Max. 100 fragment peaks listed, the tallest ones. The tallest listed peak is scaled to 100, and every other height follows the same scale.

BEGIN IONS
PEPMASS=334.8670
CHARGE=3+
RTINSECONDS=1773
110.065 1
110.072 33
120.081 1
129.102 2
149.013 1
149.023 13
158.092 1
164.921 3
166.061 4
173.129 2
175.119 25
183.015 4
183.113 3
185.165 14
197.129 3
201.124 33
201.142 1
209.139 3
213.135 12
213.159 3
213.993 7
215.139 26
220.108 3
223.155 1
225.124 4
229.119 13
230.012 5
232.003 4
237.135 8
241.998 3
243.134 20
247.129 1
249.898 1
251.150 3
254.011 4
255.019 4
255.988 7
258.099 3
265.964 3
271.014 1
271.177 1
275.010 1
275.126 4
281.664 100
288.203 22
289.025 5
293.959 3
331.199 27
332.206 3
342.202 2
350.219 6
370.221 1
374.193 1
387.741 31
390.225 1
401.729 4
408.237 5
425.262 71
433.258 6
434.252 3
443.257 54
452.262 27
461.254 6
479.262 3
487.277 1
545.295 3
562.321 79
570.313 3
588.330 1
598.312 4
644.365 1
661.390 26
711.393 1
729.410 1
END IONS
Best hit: VELVHHIR (99%)
Mods: none | Elemental formula: C45H75N15O11 | Theoretical neutral mass: 1001.5770 Da | Share of listed intensity explained: 84% | Backbone bonds with an ion: 7 of 7 | Protein's organism: Homo sapiens | Precursor neutral mass: 1001.579 Da | Stretches of unproven order: none
Explained peaks: {"110.072": "immonium H", "158.092": "y1-NH3", "175.119": "y1", "185.165": "int(LV-CO)", "201.124": "a2", "209.139": "int(VH-CO)", "213.135": "y3^2+", "213.159": "int(LV)", "215.139": "int(EL-CO)", "223.155": "int(HI-CO)", "225.124": "int(EL-H2O)", "229.119": "b2", "237.135": "int(VH)", "243.134": "int(EL)", "247.129": "int(HH-CO)", "251.150": "int(HI)", "271.177": "y2-NH3", "275.126": "int(HH)", "281.664": "y4^2+", "288.203": "y2", "331.199": "y5^2+", "342.202": "b3", "350.219": "int(LVH)", "374.193": "int(VHH)", "387.741": "y6^2+", "408.237": "y3-NH3", "425.262": "y3", "443.257": "y7-H2O^2+", "452.262": "y7^2+", "479.262": "int(ELVH)", "487.277": "int(LVHH)", "545.295": "y4-NH3", "562.321": "y4", "644.365": "y5-NH3", "661.390": "y5"}

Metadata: Source species: Homo sapiens. Ion dissociation was performed by HCD.